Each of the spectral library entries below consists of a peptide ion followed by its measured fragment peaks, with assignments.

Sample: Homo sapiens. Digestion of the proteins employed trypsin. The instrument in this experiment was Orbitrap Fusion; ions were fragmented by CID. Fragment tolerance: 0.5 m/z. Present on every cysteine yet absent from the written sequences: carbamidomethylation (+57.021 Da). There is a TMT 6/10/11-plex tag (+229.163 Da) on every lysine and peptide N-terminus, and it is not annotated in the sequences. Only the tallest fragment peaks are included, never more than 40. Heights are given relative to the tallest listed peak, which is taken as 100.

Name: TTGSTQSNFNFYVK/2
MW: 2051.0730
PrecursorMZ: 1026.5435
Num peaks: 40
376.27 58 y1
475.28 23 y2
638.40 28 y3
677.44 14 b5
785.49 20 y4
805.42 27 b6
892.52 14 b7
899.50 42 y5
945.54 77
955.69 30
978.55 14 a8
989.89 12
995.75 23
999.61 19
1002.78 13
1004.75 40
1005.72 29
1006.50 23 b8
1008.65 40
1014.43 14
1017.81 100 p-H2O++
1046.67 19 y6
1051.85 13
1125.83 31
1153.61 29 b9
1158.31 25
1160.63 21 y7
1247.68 36 y8
1267.63 43 b10
1414.62 23 b11
1476.80 21 y10
1563.69 18 y11
1577.76 30 b12
1676.91 42 b13
1677.77 13 b13 isotope
1721.95 14 y13
1822.93 15
1894.95 26
1896.04 16
1896.81 16
Estimated confidence: high